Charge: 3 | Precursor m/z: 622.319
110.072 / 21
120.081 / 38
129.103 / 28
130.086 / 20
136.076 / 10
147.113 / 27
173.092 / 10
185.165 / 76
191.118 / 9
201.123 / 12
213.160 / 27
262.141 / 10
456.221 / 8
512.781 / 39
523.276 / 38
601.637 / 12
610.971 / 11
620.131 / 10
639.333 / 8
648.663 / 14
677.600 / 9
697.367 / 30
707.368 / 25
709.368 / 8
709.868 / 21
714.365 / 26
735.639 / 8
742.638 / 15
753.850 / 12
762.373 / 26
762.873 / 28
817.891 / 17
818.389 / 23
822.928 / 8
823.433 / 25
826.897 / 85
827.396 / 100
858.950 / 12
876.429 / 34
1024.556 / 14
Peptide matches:
- IVESYQIRYWAGHDK, 0.90
Mods: none
Molecular formula: C86H125N23O24
Theoretical neutral mass: 1863.9268 Da
Explained intensity: 57%
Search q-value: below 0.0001
Species: Mus musculus
Neutral mass: 1863.935 Da
Order not shown by the fragments: S4-A11, G12-H13
Peaks accounted for: 827.396: y13(2+) isotope | 826.897: y13(2+) | 185.165: a2 | 876.429: y14(2+) | 762.873: y12(2+) isotope | 129.103: y1-18 | 147.113: y1 | 213.160: b2 | 762.373: y12(2+) | 818.389: y13-17(2+) | 110.072: imm(H) | 130.086: y1-17 | 817.891: y13-18(2+) | 136.076: imm(Y) | 262.141: y2 | 456.221: y4

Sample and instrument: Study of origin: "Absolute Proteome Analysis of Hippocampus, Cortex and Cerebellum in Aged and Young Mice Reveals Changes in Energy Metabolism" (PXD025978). Sample source (organism): Mus musculus. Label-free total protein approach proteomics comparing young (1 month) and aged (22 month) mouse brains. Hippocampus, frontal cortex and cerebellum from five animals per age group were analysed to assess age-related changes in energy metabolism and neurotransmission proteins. Sample details: strain: C57BL/10J; extract: SDS lysate, MED FASP LysC and trypsin digest. Proteolysis was carried out with trypsin. Which instrument and fragmentation? Q Exactive HF and HCD.